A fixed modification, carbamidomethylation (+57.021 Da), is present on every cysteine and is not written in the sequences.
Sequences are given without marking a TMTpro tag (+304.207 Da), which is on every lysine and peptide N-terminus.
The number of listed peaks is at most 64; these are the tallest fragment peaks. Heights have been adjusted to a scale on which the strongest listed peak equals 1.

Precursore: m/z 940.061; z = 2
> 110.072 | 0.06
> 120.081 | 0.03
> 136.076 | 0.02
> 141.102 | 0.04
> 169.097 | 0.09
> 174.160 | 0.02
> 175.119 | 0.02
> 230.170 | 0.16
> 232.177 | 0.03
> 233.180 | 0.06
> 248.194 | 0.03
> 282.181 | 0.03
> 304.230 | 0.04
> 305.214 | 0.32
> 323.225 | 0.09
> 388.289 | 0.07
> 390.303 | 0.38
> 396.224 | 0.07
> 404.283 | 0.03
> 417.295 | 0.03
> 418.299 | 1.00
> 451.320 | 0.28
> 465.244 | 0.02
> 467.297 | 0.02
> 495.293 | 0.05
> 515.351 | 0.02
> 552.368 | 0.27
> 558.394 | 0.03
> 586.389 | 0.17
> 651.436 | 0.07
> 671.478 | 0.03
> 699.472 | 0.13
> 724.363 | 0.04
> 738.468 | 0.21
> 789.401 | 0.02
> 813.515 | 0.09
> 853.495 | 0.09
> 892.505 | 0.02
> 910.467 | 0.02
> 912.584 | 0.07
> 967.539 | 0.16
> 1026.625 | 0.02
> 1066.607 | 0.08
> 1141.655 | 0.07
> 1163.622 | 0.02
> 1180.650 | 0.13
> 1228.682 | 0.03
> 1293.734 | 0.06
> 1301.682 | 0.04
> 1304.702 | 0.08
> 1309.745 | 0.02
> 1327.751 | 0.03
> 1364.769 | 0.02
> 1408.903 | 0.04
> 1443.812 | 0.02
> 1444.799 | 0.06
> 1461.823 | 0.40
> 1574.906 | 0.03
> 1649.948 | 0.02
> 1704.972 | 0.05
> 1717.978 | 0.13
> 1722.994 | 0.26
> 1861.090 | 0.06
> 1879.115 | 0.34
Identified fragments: 141.102 -> internal PA-CO, 169.097 -> internal PA, 282.181 -> internal PAI, 305.214 -> intact tag, 390.303 -> a1, 396.224 -> internal PAIN, 418.299 -> b1, 451.320 -> y1, 495.293 -> internal PAINV, 515.351 -> b2, 552.368 -> y2, 558.394 -> a3, 586.389 -> b3, 651.436 -> y3, 671.478 -> a4, 699.472 -> b4, 738.468 -> y4, 813.515 -> b5, 853.495 -> y5, 912.584 -> b6, 967.539 -> y6, 1026.625 -> b7, 1066.607 -> y7, 1141.655 -> b8, 1163.622 -> y8-NH3, 1180.650 -> y8, 1228.682 -> b9, 1293.734 -> y9, 1309.745 -> b10-H2O, 1327.751 -> b10, 1364.769 -> y10, 1443.812 -> y11-H2O, 1444.799 -> y11-NH3, 1461.823 -> y11, 1879.115 -> parent
Top hit: LPAINVNDSVTK
Reliability: 99%
Also possible: none close
Modifications: only the fixed ones
Molecular formula: C71[13C]14H145N17[15N]4O25
Calculated monoisotopic mass: 1878.1072 Da
Intensity explained: 76%
Bond coverage: 11 of 11
Protein match: Adenosylhomocysteinase (AHCY, A0A9F2WEB1)
Position in protein: 176-187
Taxon: Python bivittatus
Neutral mass: 1878.107 Da

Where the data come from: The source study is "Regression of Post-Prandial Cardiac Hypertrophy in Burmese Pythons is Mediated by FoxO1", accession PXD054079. Species of origin: Python bivittatus. Conditions of this sample: material: heart ventricle tissue; mixed: pooled feeding timepoints (TMT multiplex). Proteolysis was carried out with trypsin. Acquisition was done on Q Exactive HF-X. Processing: isotope clusters collapsed and converted to charge 1; other peaks left as measured.